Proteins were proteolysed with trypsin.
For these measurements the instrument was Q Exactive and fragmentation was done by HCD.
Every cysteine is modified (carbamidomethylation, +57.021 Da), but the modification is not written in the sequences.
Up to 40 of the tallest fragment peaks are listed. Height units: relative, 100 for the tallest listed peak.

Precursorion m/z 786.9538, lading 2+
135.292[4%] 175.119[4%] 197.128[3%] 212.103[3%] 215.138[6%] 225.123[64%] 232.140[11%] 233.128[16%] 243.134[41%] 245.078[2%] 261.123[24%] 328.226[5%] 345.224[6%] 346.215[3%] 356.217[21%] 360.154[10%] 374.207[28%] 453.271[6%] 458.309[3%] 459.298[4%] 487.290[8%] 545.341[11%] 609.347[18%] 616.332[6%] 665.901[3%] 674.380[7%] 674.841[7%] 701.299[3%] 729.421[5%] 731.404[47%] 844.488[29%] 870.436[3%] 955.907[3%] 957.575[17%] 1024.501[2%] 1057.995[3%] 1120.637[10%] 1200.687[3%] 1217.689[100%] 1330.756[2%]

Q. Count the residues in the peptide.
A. 14 amino acid residues.

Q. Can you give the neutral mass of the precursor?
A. Computed: 1571.893 Da. Method: (m/z − 1.00728) × 2.

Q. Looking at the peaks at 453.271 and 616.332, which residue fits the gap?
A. The step is 163.061; tyrosine (Y) has residue mass 163.063 and matches it.

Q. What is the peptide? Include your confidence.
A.
* (ac)-SILPYLLGESLLGR (99%)

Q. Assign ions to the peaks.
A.
  175.119 y(1)
  215.138 a(2)
  225.123 b(2)-H2O
  232.140 y(2)
  233.128 int PY-CO
  243.134 b(2)
  261.123 int PY
  328.226 a(3)
  345.224 y(3)
  356.217 b(3)
  374.207 int LPY
  453.271 b(4)
  458.309 y(4)
  487.290 int ILPY
  545.341 y(5)
  609.347 y(11)^2
  616.332 b(5)
  674.380 y(6)
  729.421 b(6)
  731.404 y(7)
  844.488 y(8)
  957.575 y(9)
  1120.637 y(10)
  1217.689 y(11)

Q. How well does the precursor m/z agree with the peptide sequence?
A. With a calculated m/z of 786.9534, the error comes to +0.5 ppm.